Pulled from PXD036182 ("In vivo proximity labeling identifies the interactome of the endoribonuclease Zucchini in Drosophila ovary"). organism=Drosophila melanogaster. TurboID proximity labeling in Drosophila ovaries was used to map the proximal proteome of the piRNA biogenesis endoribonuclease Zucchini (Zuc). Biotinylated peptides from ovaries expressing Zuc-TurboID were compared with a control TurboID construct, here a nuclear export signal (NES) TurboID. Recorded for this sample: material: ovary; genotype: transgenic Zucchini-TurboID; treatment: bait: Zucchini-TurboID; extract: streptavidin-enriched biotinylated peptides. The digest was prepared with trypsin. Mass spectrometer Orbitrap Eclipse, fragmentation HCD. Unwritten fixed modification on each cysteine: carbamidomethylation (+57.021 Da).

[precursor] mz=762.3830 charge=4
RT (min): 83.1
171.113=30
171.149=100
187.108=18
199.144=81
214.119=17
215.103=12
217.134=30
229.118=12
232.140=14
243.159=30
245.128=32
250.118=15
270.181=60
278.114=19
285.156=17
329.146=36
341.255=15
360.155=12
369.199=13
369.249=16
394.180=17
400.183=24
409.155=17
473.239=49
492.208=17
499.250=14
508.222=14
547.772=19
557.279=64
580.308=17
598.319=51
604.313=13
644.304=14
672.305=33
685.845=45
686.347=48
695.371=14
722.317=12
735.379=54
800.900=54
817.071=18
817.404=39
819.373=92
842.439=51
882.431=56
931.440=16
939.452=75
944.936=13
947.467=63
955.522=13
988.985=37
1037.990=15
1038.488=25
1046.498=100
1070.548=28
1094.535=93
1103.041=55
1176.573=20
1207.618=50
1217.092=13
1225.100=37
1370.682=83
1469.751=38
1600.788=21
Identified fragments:
232.140: y2 +GR
369.199: y3 +H
557.279: y5 +ST
672.305: y6 +D
819.373: y7 +F
947.467: y8 +K
1094.535: y9 +F
547.772: y9++
1207.618: y10 +L
604.313: y10++
1370.682: y11 +Y
685.845: y11++
1469.751: y12 +V
735.379: y12++
1600.788: y13 +M
800.900: y13++
882.431: y14++ +Y
939.452: y15++ +N
988.985: y16++ +V
1046.498: y17++ +D
1103.041: y18++ +I
1176.573: y19++ +F
1225.100: y20++ +P
817.071: y20+++
199.144: b2 +VV
270.181: b3 +A
369.249: b4 +V
598.319: b6 +ND
695.371: b7 +P
842.439: b8 +F
955.522: b9 +I
1070.548: b10 +D
1037.990: y17-NH3++
580.308: b6-H2O
171.149: a2
341.255: a4
171.113: int VA
187.108: int DV-CO
214.119: int VN
215.103: int DV
217.134: int PF-CO
229.118: int ID
245.128: int PF
250.118: int NY-CO
278.114: int NY
285.156: int AVN
329.146: int VND
360.155: int DPF
394.180: int YMV
400.183: int AVND
409.155: int NYM
473.239: int DPFI
492.208: int DVNY
508.222: int VNYM
686.347: int PFIDVN
817.404: y20+++ iso1
1038.488: y17-NH3++ iso1
Potential peptides:
1. VVAVNDPFIDVNYMVYLFKFDSTHGR, high
Chemical formula: C142H208N34O39S | Theoretical neutral mass: 3045.5059 Da | Share of listed intensity explained: 95% | Cleavages seen: 21 of 25 | Precursor neutral mass: 3045.503 Da | Residues the ladder does not order: N5-D6, S22-T23, G25-R26